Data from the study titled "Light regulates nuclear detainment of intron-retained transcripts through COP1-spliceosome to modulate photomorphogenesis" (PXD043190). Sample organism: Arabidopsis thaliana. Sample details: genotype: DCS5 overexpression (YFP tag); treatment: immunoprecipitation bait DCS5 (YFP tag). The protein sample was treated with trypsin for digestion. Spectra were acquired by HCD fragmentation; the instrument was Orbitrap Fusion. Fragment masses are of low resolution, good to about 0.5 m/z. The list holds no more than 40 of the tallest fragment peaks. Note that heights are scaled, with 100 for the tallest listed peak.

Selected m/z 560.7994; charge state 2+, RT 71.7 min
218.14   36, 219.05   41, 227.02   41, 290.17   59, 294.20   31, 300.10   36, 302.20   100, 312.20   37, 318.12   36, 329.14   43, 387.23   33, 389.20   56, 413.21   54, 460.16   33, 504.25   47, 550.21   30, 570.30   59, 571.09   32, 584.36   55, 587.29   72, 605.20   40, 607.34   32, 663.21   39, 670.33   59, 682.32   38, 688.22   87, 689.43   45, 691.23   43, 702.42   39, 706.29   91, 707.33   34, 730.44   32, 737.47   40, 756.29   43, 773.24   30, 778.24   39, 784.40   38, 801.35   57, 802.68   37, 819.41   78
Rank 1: AM[Oxidation]AVDTTILGL, 99%
Mods: oxidation on M2 | Theoretical neutral mass: 1119.5846 Da | Precursor error: -0.3 ppm | Bond coverage: 7 of 10 | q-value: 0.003 | Stretches of unproven order: A1-M2, L9-L11
What each peak is: 302.20 is y3 | 706.29 is b7 | 819.41 is b8 | 290.17 is b3 | 389.20 is b4 | 504.25 is b5 | 219.05 is b2 | 605.20 is b6 | 707.33 is b7 isotope